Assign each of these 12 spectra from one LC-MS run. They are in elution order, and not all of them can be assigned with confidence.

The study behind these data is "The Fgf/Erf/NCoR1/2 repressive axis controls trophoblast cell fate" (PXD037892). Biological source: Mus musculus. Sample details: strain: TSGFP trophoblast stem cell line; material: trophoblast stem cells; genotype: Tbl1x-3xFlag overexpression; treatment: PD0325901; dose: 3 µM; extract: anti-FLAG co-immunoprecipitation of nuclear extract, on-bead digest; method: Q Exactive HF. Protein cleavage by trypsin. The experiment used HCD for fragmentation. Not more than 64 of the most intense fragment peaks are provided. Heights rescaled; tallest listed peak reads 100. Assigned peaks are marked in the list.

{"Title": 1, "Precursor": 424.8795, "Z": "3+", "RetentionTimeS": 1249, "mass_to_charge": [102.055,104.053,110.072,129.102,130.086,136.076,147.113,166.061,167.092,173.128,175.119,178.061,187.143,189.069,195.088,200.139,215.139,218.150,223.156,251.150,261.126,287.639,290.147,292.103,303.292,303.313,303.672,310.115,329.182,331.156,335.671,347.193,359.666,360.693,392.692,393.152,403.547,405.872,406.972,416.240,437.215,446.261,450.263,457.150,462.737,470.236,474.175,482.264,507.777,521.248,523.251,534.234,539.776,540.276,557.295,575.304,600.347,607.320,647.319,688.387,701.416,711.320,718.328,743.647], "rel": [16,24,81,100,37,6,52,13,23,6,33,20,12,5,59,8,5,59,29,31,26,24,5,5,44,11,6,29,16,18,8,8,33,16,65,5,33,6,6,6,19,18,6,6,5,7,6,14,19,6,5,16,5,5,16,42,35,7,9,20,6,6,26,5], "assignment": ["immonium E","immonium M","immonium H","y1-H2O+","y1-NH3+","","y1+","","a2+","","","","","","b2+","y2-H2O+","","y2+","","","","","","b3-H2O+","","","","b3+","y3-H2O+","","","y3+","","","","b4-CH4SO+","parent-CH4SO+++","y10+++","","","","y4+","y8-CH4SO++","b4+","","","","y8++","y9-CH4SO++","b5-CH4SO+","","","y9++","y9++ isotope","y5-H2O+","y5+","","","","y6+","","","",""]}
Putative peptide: GHDM(ox)KIEVEAK 0.99
Mods: oxidation on M4
Mass error: -1.0 ppm
Intensity explained: 55%
Bond coverage: 10 of 10
Protein's organism: Mus musculus
Residues whose order the peaks leave open: none

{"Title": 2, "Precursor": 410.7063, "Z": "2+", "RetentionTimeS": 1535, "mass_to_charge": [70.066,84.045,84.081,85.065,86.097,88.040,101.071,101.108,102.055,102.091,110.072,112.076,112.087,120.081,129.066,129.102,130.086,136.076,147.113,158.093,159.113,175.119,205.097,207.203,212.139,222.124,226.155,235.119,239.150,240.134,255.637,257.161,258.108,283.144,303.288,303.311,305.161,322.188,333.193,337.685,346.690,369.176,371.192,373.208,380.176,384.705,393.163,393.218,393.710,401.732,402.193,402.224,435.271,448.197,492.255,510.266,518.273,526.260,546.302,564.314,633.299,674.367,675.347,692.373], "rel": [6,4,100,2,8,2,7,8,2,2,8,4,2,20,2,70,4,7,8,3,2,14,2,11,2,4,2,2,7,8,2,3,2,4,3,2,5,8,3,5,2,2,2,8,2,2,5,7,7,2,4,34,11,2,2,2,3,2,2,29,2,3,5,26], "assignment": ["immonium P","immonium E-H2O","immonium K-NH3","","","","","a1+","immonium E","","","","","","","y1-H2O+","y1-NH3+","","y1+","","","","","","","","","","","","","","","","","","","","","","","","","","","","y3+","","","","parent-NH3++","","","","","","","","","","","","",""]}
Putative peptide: KAEVPC(mmts)K 0.60

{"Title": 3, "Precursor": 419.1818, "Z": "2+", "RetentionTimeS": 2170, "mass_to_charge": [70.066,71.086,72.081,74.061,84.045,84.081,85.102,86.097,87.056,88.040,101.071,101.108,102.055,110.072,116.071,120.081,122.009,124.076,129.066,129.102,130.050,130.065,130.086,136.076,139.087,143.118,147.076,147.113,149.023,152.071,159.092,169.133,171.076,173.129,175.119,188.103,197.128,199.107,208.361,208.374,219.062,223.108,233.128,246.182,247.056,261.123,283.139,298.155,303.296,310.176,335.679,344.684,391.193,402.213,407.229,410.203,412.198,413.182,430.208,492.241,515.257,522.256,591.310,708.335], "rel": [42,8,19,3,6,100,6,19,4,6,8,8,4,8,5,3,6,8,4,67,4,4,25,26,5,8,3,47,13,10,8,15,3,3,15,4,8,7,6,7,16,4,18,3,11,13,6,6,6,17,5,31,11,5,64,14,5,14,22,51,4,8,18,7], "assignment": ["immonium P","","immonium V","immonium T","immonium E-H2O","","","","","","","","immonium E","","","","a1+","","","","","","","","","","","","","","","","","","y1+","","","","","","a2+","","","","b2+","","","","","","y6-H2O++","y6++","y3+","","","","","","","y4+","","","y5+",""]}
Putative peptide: C(mmts)PVTSER 0.98
Mods: methylthio (MMTS) blocking on C1
Mass error: -3.6 ppm
Intensity explained: 26%
Bond coverage: 5 of 6
Protein's organism: Mus musculus
Residues whose order the peaks leave open: S5-E6

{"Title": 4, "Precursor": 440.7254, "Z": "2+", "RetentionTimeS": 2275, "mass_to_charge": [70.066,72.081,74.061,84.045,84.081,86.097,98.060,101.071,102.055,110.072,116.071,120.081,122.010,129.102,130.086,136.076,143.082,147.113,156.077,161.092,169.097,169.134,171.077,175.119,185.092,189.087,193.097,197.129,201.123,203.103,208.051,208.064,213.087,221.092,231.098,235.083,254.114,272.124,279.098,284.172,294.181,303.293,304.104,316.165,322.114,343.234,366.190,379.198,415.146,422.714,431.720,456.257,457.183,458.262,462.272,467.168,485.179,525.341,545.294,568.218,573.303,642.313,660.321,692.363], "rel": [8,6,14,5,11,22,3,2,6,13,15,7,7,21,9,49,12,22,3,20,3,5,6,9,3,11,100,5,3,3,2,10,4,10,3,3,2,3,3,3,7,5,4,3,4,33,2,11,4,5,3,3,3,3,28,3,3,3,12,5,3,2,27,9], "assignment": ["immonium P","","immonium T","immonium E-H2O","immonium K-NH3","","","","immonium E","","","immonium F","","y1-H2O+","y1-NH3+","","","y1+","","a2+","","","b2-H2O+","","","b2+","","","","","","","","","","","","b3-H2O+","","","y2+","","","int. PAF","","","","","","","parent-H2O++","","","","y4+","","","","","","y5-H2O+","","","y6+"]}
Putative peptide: STTEPAFK 0.98
Mods: none
Mass error: +2.8 ppm
Intensity explained: 31%
Bond coverage: 4 of 7
Protein's organism: Mus musculus
Residues whose order the peaks leave open: S1-T2, T3-E4, P5-A6

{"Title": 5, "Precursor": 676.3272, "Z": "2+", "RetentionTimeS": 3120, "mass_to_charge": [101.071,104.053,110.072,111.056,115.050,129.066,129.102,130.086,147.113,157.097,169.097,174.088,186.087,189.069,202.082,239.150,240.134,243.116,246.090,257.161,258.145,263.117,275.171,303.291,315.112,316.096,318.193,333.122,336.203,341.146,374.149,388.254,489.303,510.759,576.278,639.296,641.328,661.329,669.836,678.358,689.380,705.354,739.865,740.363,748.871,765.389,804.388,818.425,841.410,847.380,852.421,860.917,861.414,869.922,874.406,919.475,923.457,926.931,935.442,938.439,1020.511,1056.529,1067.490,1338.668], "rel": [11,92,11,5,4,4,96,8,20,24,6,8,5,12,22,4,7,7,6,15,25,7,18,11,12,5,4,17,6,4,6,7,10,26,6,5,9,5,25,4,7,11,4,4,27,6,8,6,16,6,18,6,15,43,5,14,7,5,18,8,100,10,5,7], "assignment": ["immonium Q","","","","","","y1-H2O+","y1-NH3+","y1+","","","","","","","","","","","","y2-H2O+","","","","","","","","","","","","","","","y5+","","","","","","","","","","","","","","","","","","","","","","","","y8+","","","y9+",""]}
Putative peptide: RQEGEIFDTEK 0.90
Mods: none
Mass error: -1.3 ppm
Intensity explained: 19%
Bond coverage: 4 of 10
Protein's organism: Mus musculus
Residues whose order the peaks leave open: R1-Q2, G4-I6, F7-E10
Probable co-eluting peptide: GVMGGQSAGPQHTEAETIQK (3+), giving 157.097 (b2+) | 275.171 (y2+) | 388.254 (y3+) | 489.303 (y4+) | 689.380 (y6+) | 818.425 (y7+) | 919.475 (y8+) | 1056.529 (y9+) | 1338.668 (y12+)

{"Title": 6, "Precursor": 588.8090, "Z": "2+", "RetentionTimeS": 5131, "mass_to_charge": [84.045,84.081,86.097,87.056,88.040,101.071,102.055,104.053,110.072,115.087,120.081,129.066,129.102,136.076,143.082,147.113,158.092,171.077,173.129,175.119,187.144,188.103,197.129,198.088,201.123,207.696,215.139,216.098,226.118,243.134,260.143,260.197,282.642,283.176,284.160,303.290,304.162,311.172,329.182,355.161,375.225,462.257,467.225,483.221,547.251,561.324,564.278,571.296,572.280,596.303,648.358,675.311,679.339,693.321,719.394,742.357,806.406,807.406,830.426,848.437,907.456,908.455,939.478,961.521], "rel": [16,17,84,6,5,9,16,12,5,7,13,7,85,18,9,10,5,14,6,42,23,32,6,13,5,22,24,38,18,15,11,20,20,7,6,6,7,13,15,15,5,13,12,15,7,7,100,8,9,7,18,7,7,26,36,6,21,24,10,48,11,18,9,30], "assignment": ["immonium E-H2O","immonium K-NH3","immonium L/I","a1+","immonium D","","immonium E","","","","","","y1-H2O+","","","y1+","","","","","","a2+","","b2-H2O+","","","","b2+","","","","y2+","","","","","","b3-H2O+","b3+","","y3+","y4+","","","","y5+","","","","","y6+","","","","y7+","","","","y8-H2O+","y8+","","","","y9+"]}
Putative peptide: NTLEASVSDLK 0.99
Mods: none
Mass error: +0.1 ppm
Intensity explained: 46%
Bond coverage: 9 of 10
Residues whose order the peaks leave open: N1-T2

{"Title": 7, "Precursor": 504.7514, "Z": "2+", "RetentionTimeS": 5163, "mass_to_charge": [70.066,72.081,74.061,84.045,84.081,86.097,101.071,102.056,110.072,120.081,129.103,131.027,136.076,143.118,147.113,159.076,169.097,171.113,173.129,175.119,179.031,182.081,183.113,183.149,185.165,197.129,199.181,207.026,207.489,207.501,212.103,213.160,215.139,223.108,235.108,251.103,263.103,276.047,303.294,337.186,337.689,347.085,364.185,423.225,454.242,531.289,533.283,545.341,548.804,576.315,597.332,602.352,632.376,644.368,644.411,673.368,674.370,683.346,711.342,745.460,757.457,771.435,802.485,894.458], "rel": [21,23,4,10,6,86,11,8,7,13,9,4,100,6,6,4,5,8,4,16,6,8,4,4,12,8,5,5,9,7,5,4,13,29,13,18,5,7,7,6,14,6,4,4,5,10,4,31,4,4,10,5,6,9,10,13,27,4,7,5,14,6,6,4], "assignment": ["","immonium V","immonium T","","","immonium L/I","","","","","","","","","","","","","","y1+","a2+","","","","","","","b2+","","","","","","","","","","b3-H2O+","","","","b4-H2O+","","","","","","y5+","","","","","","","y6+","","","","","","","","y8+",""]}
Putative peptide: GC(mmts)SAVGTVLR 0.90
Mods: methylthio (MMTS) blocking on C2
Mass error: -1.0 ppm
Intensity explained: 27%
Bond coverage: 4 of 9
Residues whose order the peaks leave open: G1-C2, S3-A4, G6-L9

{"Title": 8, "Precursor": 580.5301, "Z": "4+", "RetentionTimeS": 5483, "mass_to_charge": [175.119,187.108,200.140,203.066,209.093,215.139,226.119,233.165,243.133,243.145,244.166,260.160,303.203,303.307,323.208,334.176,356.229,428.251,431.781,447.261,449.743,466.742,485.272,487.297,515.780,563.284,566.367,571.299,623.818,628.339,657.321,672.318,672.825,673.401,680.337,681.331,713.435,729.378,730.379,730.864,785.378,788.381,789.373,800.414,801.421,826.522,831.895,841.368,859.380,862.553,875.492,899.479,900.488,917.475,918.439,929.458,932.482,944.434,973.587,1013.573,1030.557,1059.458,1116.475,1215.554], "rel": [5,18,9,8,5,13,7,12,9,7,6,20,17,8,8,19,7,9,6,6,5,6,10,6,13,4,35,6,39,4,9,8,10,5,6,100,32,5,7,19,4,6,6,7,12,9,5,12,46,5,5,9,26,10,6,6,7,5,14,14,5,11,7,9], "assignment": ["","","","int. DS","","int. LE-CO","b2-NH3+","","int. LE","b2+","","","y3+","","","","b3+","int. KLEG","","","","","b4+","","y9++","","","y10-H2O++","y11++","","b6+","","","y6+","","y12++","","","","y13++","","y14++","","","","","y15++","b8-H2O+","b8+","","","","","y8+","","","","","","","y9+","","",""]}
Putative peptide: NKLEGDSDVDSELEDRVDGVK 0.99
Mods: none
Mass error: +1.7 ppm
Intensity explained: 47%
Bond coverage: 12 of 20
Protein's organism: Mus musculus
Residues whose order the peaks leave open: N1-K2, G5-D6, S11-E12, E14-D15, R16-D18, G19-K21

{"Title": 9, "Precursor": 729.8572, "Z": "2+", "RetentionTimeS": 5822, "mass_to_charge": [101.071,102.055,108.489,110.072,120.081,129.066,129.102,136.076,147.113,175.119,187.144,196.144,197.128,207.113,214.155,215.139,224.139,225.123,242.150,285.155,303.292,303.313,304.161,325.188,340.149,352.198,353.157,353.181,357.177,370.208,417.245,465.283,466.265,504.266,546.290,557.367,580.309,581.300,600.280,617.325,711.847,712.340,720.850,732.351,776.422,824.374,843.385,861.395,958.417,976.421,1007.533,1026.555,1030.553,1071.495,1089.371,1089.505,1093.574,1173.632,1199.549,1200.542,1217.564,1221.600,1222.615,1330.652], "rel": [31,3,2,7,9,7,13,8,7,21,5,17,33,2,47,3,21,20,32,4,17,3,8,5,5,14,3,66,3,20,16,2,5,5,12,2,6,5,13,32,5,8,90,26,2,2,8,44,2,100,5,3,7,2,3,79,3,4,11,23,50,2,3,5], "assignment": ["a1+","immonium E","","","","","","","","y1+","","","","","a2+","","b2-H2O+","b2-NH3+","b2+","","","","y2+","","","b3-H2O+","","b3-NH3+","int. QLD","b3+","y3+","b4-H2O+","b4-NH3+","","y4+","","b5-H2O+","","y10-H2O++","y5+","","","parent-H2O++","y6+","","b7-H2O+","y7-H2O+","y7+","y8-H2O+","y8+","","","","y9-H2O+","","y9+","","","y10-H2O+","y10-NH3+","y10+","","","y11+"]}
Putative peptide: QLQLDEDAELER 0.99
Mods: none
Mass error: +0.0 ppm
Intensity explained: 80%
Bond coverage: 11 of 11
Protein's organism: Mus musculus
Residues whose order the peaks leave open: none

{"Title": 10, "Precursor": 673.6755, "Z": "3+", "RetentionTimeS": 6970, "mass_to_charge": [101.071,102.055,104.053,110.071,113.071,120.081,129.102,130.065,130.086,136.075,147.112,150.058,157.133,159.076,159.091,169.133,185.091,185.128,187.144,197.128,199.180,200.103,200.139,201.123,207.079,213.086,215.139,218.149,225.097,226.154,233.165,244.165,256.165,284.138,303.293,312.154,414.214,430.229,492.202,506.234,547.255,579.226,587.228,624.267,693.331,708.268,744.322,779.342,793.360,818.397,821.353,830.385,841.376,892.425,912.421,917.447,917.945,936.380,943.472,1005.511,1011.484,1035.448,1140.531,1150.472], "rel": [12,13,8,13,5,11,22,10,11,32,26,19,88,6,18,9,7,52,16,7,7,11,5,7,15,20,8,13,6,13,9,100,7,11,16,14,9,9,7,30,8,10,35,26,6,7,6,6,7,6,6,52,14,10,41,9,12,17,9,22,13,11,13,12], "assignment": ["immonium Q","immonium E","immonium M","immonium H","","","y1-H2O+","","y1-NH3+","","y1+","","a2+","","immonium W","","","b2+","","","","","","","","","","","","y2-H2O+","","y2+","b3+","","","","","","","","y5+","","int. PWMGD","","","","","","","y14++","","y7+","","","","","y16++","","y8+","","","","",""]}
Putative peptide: ALAQEQGQHLIPWMGDPK 0.90
Mods: none
Mass error: +0.1 ppm
Intensity explained: 48%
Bond coverage: 8 of 17
Protein's organism: Mus musculus
Residues whose order the peaks leave open: A1-L2, E5-L10, P12-W13, M14-D16

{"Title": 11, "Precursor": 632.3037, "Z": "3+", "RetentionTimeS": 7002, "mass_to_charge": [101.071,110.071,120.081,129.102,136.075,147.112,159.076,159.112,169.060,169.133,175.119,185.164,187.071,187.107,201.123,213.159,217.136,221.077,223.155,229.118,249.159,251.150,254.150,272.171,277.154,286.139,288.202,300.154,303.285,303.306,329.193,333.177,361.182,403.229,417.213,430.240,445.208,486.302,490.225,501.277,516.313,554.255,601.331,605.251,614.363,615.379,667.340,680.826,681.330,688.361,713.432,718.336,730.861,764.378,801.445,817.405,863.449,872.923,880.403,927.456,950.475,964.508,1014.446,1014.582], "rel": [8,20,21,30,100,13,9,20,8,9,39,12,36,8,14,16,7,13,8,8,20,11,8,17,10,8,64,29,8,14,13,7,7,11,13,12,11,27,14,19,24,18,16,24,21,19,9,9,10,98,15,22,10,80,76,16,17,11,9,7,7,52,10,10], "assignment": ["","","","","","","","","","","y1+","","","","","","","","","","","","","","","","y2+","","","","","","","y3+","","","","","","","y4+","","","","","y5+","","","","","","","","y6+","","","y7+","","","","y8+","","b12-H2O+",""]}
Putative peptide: GDKVGASASDGSVC(mmts)VLDLR 0.90
Mods: methylthio (MMTS) blocking on C14
Mass error: -1.7 ppm
Intensity explained: 21%
Bond coverage: 8 of 18
Residues whose order the peaks leave open: G1-G11
Probable co-eluting peptide: EGLYLSDTLPR (2+), giving 187.071 (b2+) | 272.171 (y2+) | 300.154 (b3+) | 486.302 (y4+) | 601.331 (y5+) | 688.361 (y6+) | 801.445 (y7+) | 964.508 (y8+)

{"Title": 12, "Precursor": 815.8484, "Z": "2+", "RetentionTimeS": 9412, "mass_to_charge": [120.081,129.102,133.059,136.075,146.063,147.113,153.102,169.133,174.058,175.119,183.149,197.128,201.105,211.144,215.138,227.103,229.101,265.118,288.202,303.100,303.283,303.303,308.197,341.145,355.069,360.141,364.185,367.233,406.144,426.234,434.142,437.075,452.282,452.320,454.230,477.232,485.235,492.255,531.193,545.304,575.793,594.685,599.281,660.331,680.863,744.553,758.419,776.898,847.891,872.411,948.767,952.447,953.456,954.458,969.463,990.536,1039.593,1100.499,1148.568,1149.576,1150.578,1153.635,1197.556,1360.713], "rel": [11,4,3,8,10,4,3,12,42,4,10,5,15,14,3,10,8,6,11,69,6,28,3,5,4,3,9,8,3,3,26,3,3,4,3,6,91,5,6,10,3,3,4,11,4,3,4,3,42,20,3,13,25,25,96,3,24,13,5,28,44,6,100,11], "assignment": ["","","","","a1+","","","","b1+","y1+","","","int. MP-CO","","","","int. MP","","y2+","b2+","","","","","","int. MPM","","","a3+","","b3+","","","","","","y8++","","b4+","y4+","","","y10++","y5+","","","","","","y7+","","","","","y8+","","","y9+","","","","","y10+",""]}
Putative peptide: (ac)-MEMPMPPDDQELR 0.99
Mods: acetylation on the N-terminus
Mass error: -0.9 ppm
Intensity explained: 56%
Bond coverage: 10 of 12
Protein's organism: Mus musculus
Residues whose order the peaks leave open: P7-D8, Q10-E11